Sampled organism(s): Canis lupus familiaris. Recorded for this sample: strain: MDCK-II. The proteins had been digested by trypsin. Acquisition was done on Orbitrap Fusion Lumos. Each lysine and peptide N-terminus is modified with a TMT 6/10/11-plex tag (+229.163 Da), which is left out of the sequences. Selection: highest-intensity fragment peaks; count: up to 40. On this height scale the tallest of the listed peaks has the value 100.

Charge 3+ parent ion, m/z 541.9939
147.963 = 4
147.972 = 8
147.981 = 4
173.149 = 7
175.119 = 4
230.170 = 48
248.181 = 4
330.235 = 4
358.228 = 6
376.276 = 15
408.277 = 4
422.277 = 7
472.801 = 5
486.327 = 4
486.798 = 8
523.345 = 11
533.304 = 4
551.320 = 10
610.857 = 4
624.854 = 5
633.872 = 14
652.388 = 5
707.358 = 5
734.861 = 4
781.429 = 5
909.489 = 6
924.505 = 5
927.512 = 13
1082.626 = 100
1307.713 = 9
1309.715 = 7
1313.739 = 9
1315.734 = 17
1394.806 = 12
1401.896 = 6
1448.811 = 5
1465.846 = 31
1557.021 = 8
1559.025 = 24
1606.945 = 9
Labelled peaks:
230.17,intact tag
376.28,y1
633.87,y6 2+
523.35,y2
551.32,b5 2+
486.80,b4 2+
422.28,b3 2+
358.23,b1
909.49,y5
652.39,y3
781.43,y4
624.85,b6 2+
330.24,a1
Interpretation: QKQEEFK - 99%
Modifications: only the fixed ones; Calculated monoisotopic mass: 1622.9600 Da; Mass error: -0.1 ppm; Intensity explained: 31%; Observed mass: 1622.960 Da